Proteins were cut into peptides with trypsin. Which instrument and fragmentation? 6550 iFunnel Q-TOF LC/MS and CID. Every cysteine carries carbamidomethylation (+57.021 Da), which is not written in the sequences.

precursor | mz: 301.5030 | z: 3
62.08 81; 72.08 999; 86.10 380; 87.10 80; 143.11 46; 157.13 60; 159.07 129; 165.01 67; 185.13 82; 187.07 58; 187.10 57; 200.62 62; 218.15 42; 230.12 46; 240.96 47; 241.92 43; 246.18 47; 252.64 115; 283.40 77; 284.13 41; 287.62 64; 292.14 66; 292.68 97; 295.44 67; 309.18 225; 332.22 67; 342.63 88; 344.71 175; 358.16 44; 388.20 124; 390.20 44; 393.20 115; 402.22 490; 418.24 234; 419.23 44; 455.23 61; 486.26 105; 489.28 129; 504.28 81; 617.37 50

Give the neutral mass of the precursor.
901.487 Da, where the mass equals 3 times (m/z − 1.00728).

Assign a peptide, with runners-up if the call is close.
- VDALDKNK, probability 90%

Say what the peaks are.
immonium V = 72.08 | immonium L/I = 86.10 | int AL-CO = 157.13 | int AL = 185.13 | int DA = 187.07 | y4²⁺ = 252.64 | y5²⁺ = 309.18 | y6²⁺ = 344.71 | y7²⁺ = 402.22 | y4 = 504.28 | y5 = 617.37

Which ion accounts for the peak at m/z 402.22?
m/z 402.22 is identified as y7²⁺, representing the last 7 residues (DALDKNK), charge 2+.

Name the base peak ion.
The annotation at m/z 72.08 is immonium V, which stands for the immonium ion of valine.